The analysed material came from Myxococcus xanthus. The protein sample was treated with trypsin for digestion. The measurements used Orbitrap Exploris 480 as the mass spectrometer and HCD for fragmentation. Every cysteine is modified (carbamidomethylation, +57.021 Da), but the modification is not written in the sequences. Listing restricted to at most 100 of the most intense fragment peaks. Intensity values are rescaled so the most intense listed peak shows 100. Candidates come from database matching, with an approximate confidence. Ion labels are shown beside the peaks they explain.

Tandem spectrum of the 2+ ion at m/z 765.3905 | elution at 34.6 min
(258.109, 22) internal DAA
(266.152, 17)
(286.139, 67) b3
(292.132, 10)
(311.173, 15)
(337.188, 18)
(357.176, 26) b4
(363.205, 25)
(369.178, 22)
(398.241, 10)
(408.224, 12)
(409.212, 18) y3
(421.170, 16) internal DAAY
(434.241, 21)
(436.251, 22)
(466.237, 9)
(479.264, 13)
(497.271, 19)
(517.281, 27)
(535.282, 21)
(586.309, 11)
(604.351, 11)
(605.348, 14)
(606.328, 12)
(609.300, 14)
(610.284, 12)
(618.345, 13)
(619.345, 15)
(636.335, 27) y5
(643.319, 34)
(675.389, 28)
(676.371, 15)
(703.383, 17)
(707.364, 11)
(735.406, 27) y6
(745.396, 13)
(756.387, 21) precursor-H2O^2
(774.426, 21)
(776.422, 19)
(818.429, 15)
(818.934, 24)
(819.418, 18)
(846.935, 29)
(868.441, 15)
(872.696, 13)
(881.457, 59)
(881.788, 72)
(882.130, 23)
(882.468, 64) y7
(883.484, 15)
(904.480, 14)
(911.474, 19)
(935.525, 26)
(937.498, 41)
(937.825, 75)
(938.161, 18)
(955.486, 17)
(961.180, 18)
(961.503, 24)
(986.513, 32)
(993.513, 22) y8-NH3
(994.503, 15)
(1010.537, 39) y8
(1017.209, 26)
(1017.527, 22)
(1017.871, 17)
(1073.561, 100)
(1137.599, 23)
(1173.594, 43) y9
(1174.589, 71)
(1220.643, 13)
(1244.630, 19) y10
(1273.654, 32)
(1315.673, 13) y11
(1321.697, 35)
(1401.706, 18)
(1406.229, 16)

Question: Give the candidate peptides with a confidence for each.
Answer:
  VDAAYQFVNLFDK (high)
Looks chimeric with: VAAPPPAATPAAPAPAAEKPVEKPGHQVTSPFVGTFYR, charge 5, m/z 765.81; its peaks: y5 643.319, y8 986.513, y10 1174.589, y11 1273.654